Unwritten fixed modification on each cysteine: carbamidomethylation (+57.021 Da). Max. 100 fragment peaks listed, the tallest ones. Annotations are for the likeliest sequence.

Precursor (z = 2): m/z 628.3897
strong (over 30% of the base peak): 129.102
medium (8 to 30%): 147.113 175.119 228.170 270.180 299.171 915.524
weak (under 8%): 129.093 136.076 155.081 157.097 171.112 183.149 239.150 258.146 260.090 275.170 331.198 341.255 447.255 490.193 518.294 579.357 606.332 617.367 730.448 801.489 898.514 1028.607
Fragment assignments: 129.10 (y1-H2O), 147.11 (y1), 228.17 (b2), 258.15 (y2-NH3), 275.17 (y2), 299.17 (int. INA), 341.26 (b3), 447.26 (y4), 518.29 (y5), 617.37 (y6), 730.45 (y7), 801.49 (y8), 915.52 (y9), 1028.61 (y10)
Sequences that fit:
1. VKINALVATAQK (near certain, 99%)
Mods: none
Elemental formula: C56H102N16O16
Explained intensity: 75%
Cleavages seen: 9 of 11
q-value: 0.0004
Measured neutral mass: 1254.765 Da
Order not shown by the fragments: V1-K2, T9-A10

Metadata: Species: Arabidopsis thaliana. Experimental condition: material: seedlings; genotype: expressing LTi6b-GFP; treatment: control bait LTi6b-GFP; time: 10 days old; extract: GFP-Trap immunoprecipitation, on-bead trypsin digest. Peptides were produced with trypsin as the protease. Mass spectrometer: Q Exactive. Fragmentation method: HCD.